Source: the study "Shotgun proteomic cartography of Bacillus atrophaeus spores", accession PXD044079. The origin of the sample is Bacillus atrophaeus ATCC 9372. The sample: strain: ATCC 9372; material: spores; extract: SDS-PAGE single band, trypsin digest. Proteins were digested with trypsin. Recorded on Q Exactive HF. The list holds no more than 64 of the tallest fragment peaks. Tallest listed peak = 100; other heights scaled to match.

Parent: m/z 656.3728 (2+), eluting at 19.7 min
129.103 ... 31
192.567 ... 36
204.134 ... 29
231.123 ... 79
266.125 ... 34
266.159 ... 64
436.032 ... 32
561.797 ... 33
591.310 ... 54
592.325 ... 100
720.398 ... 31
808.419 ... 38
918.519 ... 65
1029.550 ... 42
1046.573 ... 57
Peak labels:
| m/z | ion |
|---|---|
| 592.325 | y12++ |
| 918.519 | y10 |
| 266.159 | b2 |
| 1046.573 | y11 |
| 591.310 | y7 |
| 1029.550 | y11-NH3 |
| 266.125 | internal-HQ |
| 129.103 | y1-H2O |
| 204.134 | y2 |
Top hit: KHQTLLGATGTGK
Confidence: 90%
Modifications: none
Formula: C56H98N18O18
Calculated mass: 1310.7306 Da
Precursor error: +0.3 ppm
Cleavages seen: 5 of 12
Species: Bacillus atrophaeus